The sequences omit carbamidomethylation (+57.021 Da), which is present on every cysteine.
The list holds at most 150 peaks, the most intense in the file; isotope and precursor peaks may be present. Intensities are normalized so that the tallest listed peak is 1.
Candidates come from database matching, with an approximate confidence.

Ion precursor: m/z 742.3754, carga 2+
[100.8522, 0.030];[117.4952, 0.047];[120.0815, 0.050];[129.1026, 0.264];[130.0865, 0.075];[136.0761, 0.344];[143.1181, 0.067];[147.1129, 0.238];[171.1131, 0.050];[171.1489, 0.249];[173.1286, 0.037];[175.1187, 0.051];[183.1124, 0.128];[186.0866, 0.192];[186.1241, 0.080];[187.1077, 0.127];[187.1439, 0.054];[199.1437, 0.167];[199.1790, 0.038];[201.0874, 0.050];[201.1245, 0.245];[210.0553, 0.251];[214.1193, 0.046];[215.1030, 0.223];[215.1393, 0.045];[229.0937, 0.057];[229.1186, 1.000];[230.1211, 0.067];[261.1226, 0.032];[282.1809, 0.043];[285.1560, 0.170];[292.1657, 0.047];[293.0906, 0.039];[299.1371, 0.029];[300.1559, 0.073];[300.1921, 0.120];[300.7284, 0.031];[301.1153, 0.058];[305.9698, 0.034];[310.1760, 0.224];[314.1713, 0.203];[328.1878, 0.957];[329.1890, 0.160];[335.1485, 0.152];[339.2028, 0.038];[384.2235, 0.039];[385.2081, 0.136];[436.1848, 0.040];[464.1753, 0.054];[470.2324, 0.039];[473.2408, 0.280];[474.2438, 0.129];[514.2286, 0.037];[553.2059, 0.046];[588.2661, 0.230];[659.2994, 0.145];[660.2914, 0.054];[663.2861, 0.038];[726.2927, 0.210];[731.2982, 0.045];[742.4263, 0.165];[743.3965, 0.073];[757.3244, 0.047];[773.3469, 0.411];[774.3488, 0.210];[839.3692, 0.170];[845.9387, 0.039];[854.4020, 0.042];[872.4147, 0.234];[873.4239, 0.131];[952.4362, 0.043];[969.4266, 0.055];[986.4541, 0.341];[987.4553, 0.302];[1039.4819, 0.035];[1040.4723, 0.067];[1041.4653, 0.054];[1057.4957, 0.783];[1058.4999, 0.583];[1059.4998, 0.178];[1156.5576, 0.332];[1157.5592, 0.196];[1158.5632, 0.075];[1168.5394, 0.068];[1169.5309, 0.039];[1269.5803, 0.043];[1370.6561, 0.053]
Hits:
1) IDVVANVNADYYK - secure
Formula: C67H102N16O22
Bond coverage: 12 of 12
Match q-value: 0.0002
Protein match: Malonyl CoA-acyl carrier protein transacylase (fabD, Q18B46)
Location: 225-237
Residues the ladder does not order: none
Explained peaks: 229.1186 [b2+], 328.1878 [b3+], 1057.4957 [y9+], 1058.4999 [y9+ M+1], 773.3469 [y6+], 136.0761 [imm Y], 986.4541 [y8+], 1156.5576 [y10+], 987.4553 [y8+ M+1], 473.2408 [y3+], 129.1026 [y1-H2O+], 171.1489 [int VV-CO], 201.1245 [a2+], 147.1129 [y1+], 872.4147 [y7+], 588.2661 [y4+], 310.1760 [y2+], 215.1030 [int DV], 774.3488 [y6+ M+1], 314.1713 [int DVV], 1157.5592 [y10+ M+1], 186.0866 [int AN], 1059.4998 [y9+ M+2], 285.1560 [int VAN], 199.1437 [int VV], 329.1890 [b3+ M+1], 659.2994 [y5+], 385.2081 [int DVVA], 873.4239 [y7+ M+1], 474.2438 [y3+ M+1], 187.1077 [int DV-CO], 300.1921 [a3+], 186.1241 [int NV-CO], 1158.5632 [y10+ M+2], 130.0865 [y1-NH3+], 143.1181 [int VA-CO], 230.1211 [b2+ M+1], 1040.4723 [y9-NH3+], 301.1153 [int NAD], 969.4266 [y8-NH3+], 464.1753 [int NADY], 1370.6561 [y12+], 171.1131 [int VA], 292.1657 [y2-H2O+], 214.1193 [int NV], 854.4020 [y7-H2O+], 384.2235 [int VVAN], 1039.4819 [y9-H2O+]

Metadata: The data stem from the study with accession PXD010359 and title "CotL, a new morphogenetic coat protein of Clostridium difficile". Organism of origin: Clostridioides difficile 630. The sample: strain: 630; material: spores; extract: total spore proteins, urea 8 M. For digestion, trypsin was used. Note that the data were acquired on Q Exactive HF with HCD fragmentation.